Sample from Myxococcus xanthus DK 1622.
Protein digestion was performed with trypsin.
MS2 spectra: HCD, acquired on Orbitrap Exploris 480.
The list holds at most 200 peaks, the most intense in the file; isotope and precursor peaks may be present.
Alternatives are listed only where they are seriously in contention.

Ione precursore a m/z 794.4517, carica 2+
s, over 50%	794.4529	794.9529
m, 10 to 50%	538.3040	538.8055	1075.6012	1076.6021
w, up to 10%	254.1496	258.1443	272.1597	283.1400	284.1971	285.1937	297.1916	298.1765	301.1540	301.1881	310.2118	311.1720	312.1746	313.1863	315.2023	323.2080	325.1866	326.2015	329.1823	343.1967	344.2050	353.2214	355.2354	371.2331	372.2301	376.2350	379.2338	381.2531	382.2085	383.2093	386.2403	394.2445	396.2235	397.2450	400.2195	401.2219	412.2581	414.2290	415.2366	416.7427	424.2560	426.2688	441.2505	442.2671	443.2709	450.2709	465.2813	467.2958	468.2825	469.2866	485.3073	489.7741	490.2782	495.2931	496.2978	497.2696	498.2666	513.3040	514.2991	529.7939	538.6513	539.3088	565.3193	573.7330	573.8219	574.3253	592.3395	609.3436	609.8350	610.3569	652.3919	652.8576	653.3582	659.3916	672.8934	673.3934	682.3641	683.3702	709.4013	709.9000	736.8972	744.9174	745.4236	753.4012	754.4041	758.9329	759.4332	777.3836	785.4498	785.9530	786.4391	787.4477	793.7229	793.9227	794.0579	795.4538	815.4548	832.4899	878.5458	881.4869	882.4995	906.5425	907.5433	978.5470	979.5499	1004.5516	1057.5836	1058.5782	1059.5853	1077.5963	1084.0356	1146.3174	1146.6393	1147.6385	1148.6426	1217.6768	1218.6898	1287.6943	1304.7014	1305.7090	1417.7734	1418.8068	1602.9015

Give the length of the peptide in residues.
It contains 17 residues.

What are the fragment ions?
794.4529 parent^2+, 794.9529 parent^2+ M+1, 1075.6012 y11, 538.3040 y11^2+, 1076.6021 y11 M+1, 538.8055 y11^2+ M+1, 682.3641 y7, 978.5470 y10, 795.4538 parent^2+ M+2, 1146.6393 y12, 573.8219 y12^2+, 513.3040 b6, 652.8576 y14^2+, 709.4013 y15^2+, 753.4012 y8, 442.2671 b5, 1147.6385 y12 M+1, 495.2931 b6-18, 672.8934 b14^2+, 1217.6768 y13, 653.3582 y14^2+ M+1, 323.2080 int. PPK, 709.9000 y15^2+ M+1, 1304.7014 y14, 979.5499 y10 M+1, 574.3253 y12^2+ M+1, 424.2560 b5-18, 485.3073 a6, 906.5425 b10, 343.1967 int. ALSA, 683.3702 y7 M+1, 489.7741 y10^2+, 785.4498 parent-18^2+, 284.1971 b3, 1058.5782 y11-17, 609.3436 y13^2+, 1305.7090 y14 M+1, 394.2445 int. APPK, 673.3934 b14^2+ M+1, 745.4236 y16^2+ M+1, 744.9174 y16^2+, 371.2331 b4, 539.3088 y11^2+ M+2, 1077.5963 y11 M+2, 1218.6898 y13 M+1, 785.9530 parent-18^2+ M+1, 754.4041 y8 M+1, 353.2214 b4-18, 254.1496 int. ALS-18, 272.1597 int. ALS, 610.3569 b7, 907.5433 b10 M+1, 441.2505 y9^2+, 490.2782 y10^2+ M+1, 443.2709 b5 M+1, 529.7939 y11-17^2+, 297.1916 int. PKA, 283.1400 int. PAN, 496.2978 b6-18 M+1, 1059.5853 y11-17 M+1, 1148.6426 y12 M+2, 878.5458 a10, 465.2813 int. PKAPA

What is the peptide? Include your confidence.
VALSAAPPKAPANRPGA (confidence 0.99)

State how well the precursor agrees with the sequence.
The expected m/z is 794.4519, making the error -0.3 ppm.

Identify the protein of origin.
histidine kinase (MXAN_0612, Q1DEP3), residues 707 to 723.

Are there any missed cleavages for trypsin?
Total missed: 1 (after K9).

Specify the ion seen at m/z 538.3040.
m/z 538.3040 is assigned as y11^2+, that is, the last 11 residues (PPKAPANRPGA), charge 2+.